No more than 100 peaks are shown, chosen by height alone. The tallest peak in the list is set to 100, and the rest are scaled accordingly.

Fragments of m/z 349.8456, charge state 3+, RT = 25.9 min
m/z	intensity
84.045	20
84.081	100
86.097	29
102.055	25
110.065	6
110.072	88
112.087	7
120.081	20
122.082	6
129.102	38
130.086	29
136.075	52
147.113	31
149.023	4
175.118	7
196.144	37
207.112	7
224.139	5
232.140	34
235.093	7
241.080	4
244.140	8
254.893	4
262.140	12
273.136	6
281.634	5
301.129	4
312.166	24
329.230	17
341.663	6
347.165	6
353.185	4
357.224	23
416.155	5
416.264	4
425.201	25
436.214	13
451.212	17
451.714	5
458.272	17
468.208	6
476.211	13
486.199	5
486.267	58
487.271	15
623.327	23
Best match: RSLEHYDK [0.99]
Mods: none
Elemental formula: C45H70N14O15
Calculated mass: 1046.5145 Da
Intensity explained: 78%
Bonds covered: 6 of 7
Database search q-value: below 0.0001
Protein's organism: Saccharomyces cerevisiae
Observed mass: 1046.515 Da
Annotated peaks: imm. K-NH3 = 84.08, imm. H = 110.07, b4 = 486.27, imm. Y = 136.08, y1-H2O = 129.10, y1 = 147.11, y1-NH3 = 130.09, imm. L/I = 86.10, imm. E = 102.06, y3 = 425.20, b5^2 = 312.17, b5 = 623.33, b3 = 357.22, imm. E-H2O = 84.05, b7^2 = 451.21, a3 = 329.23, a4 = 458.27, b4 isotope = 487.27, y2 = 262.14, b2 = 244.14, imm. R-NH3 = 112.09, HY-CO internal = 273.14, b7^2 isotope = 451.71, HYD internal = 416.16, y4^2 = 281.63, HY internal = 301.13

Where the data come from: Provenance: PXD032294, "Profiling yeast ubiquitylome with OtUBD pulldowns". Taxon: Saccharomyces cerevisiae. Experimental condition: material: whole cell lysate, affinity pulldown eluate; medium: YPD; time: mid-exponential phase. The enzyme used for digestion was trypsin. Spectrometer: Q Exactive.